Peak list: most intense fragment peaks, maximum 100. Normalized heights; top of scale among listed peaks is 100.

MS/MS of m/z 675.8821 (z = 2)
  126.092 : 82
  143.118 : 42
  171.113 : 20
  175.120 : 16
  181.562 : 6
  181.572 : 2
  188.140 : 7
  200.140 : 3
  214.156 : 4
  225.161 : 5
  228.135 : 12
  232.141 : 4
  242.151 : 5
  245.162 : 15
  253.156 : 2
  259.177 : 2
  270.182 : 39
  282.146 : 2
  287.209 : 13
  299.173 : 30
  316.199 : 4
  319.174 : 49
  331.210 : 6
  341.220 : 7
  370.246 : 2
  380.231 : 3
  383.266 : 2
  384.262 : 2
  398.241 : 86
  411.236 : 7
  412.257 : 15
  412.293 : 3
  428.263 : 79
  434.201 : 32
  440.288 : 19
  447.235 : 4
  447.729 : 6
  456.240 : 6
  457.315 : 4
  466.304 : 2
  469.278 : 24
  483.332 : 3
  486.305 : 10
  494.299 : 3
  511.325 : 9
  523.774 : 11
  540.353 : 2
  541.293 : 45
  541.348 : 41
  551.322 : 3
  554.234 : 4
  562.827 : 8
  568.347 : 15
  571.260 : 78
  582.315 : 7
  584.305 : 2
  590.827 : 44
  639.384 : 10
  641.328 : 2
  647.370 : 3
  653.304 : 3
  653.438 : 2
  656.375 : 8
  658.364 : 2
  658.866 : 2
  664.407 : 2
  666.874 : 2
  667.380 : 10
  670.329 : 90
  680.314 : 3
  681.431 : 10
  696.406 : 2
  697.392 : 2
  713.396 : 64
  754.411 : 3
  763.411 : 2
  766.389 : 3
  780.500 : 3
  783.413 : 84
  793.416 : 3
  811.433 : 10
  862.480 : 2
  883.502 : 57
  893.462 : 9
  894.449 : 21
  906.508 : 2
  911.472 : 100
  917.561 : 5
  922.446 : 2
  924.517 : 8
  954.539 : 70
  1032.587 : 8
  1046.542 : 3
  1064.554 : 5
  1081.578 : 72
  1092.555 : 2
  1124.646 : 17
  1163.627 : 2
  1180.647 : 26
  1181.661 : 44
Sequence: GIVK(ac)QIVHDSGR (confidence 99%)
PTMs: acetylation on K4 | Intensity explained: 65% | Bond coverage: 11 of 11 | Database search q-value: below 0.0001 | Protein match: Large ribosomal subunit protein uL2B (RPL2B, P0CX46) | Location: 43-54 | Organism: Saccharomyces cerevisiae | Residues whose order the peaks leave open: none
Matched peaks:
126.092 imm. K(ac)-17
143.118 a2
171.113 b2
175.120 y1
214.156 int QI-28
232.141 y2
242.151 int QI
270.182 b3
299.173 int K(ac)Q
319.174 y3
341.220 b6^2
383.266 int IVK(ac)
398.241 int VK(ac)Q
412.257 int K(ac)QI
412.293 a4
434.201 y4
440.288 b4
447.235 y8-18^2
447.729 y8-17^2
456.240 y8^2
511.325 int IVK(ac)Q
540.353 a5
541.293 y9^2
551.322 b5-17
554.234 y5-17
568.347 b5
571.260 y5
582.315 y10-17^2
590.827 y10^2
647.370 y11^2
653.304 y6-17
653.438 a6
664.407 b6-17
666.874 p-18^2
670.329 y6
681.431 b6
766.389 y7-17
780.500 b7
783.413 y7
893.462 y8-18
894.449 y8-17
911.472 y8
917.561 b8
1032.587 b9
1064.554 y9-17
1081.578 y9
1163.627 y10-17
1180.647 y10

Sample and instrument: Species of origin: Saccharomyces cerevisiae. Conditions of this sample: material: cells; medium: medium lacking leucine and uracil. Proteins were subjected to digestion with trypsin. Recorded with HCD fragmentation (instrument: Orbitrap Eclipse).